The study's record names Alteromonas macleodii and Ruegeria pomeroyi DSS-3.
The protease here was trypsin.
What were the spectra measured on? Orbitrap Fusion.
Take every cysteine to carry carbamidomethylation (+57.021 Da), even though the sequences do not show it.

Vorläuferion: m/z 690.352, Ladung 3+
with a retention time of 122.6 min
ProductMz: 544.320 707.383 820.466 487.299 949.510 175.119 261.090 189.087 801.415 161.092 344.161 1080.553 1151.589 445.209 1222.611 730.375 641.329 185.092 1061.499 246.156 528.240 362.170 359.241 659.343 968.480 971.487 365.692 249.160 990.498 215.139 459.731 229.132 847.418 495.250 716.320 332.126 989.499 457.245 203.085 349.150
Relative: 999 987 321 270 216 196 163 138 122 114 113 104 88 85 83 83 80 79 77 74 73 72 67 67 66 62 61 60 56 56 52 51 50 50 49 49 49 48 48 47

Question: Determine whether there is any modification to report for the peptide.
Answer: No, none.

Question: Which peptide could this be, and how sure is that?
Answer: TSPSPYTIAAMEIYGGAIAR
Posterior probability: 0.99

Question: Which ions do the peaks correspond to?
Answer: 161.09 = a2, 175.12 = y1, 185.09 = internal SP, 189.09 = b2, 203.09 = internal AM, 215.14 = internal TI, 229.13 = y2-NH3, 246.16 = y2, 261.09 = internal ME, 332.13 = internal AME, 344.16 = internal PYT-H2O, 349.15 = internal YGGA, 359.24 = y3, 362.17 = internal PYT, 445.21 = internal PSPY, 487.30 = y5, 544.32 = y6, 659.34 = internal PSPYTI, 707.38 = y7, 716.32 = b7-H2O, 820.47 = y8, 847.42 = b8, 949.51 = y9, 971.49 = b10-H2O, 989.50 = b10, 990.50 = b10 isotope, 1080.55 = y10, 1151.59 = y11

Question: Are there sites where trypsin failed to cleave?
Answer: No missed cleavages.

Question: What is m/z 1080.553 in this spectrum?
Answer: Identity of m/z 1080.553: y10 - the last 10 residues (MEIYGGAIAR), charge 1+.